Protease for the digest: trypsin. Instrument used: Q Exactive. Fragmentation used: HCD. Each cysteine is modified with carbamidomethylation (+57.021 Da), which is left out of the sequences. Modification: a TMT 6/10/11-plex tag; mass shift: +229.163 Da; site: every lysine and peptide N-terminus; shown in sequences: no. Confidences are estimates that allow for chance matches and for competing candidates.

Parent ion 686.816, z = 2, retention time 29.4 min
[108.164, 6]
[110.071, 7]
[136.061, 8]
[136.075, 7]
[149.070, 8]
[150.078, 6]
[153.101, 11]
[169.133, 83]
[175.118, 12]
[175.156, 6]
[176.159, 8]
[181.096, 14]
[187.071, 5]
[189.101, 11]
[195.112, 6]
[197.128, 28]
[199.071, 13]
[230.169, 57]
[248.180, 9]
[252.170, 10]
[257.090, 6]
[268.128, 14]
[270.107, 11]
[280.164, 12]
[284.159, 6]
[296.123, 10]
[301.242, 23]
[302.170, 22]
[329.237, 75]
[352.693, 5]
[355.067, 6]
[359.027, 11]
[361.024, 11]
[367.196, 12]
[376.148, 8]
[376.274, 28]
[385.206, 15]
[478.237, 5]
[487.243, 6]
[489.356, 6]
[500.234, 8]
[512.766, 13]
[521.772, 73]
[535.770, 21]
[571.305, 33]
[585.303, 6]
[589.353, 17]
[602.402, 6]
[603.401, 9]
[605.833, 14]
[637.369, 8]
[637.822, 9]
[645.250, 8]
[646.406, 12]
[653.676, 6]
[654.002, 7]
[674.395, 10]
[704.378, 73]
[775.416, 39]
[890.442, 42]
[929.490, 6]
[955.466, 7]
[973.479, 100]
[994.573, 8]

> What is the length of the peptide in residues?
10 residues.

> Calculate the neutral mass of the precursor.
By the relation M = (m/z − 1.00728) × 2, M is 1371.617 Da.

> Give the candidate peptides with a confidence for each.
1) VPYDADT[Phospho]PVS 99%

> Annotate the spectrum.
imm. Y: 136.075
tag ion: 230.169
y_3-H2O: 284.159
a_1: 301.242
y_3: 302.170
b_1: 329.237
internal-PYD: 376.148
y_4-H3PO4: 385.206
y_5-H3PO4: 500.234
b_3: 589.353
prec-H3PO4++: 637.822
b_4: 704.378
b_5: 775.416
b_6: 890.442
b_7-H3PO4: 973.479